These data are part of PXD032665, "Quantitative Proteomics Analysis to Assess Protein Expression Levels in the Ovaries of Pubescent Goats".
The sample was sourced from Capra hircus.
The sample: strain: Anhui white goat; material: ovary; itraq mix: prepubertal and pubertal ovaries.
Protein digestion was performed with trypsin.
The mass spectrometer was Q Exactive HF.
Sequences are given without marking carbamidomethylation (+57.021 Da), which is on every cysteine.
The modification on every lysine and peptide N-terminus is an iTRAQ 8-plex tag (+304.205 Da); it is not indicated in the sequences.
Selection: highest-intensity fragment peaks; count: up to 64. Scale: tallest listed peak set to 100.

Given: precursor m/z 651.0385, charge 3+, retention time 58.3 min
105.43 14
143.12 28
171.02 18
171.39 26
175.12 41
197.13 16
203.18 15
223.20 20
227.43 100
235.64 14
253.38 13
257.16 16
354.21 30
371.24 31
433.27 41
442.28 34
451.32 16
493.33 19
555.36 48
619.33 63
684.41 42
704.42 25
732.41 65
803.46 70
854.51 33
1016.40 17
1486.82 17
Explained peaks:
| m/z | ion |
|---|---|
| 175.12 | y1 |
| 371.24 | y3 |
| 442.28 | y4 |
| 555.36 | y5 |
| 684.41 | y6 |
| 854.51 | y8 |
| 433.27 | b1 |
| 619.33 | b3 |
| 732.41 | b4 |
| 803.46 | b5 |
| 257.16 | y2-NH3 |
| 354.21 | y3-NH3 |
| 704.42 | a4 |
| 197.13 | int. PV |
Interpretation: QEGLAFFGIELAPVR
Confidence in the match: very high
Modified residues: only the fixed ones
Theoretical neutral mass: 1950.0882 Da
Matched intensity: 64%
Cleavages seen: 10 of 14
Neutral mass: 1950.094 Da
Stretches of unproven order: E2-G3, G8-I9, P13-V14